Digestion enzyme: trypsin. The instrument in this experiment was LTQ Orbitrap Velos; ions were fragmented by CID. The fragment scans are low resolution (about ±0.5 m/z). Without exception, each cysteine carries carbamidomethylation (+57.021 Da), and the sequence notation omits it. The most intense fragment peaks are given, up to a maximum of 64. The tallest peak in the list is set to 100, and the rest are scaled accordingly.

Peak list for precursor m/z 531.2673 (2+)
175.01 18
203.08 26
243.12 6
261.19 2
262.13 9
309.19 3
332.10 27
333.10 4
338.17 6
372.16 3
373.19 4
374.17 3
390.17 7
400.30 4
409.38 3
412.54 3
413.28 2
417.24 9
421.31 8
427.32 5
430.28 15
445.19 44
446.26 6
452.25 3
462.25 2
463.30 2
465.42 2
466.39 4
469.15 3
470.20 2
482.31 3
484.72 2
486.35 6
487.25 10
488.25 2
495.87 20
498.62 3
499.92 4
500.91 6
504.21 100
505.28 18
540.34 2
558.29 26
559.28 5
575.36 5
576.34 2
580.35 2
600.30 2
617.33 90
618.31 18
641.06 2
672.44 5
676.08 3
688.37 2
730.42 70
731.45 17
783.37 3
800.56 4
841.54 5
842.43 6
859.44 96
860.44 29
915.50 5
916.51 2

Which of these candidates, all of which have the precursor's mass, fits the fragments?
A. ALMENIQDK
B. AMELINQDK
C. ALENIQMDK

B

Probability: 99%
Peak labels:
mz,ion
175.01,a2
203.08,b2
262.13,y2
309.19,y5^2
332.10,b3
372.16,y3-18
373.19,y3-17
390.17,y3
417.24,a4
421.31,y7-18^2
430.28,y7^2
445.19,b4
446.26,b4 M+1
495.87,y8^2
504.21,y4
505.28,y4 M+1
540.34,b5-18
558.29,b5
559.28,b5 M+1
600.30,y5-17
617.33,y5
618.31,y5 M+1
672.44,b6
730.42,y6
731.45,y6 M+1
783.37,b7-17
842.43,y7-17
859.44,y7
860.44,y7 M+1
915.50,b8
916.51,b8 M+1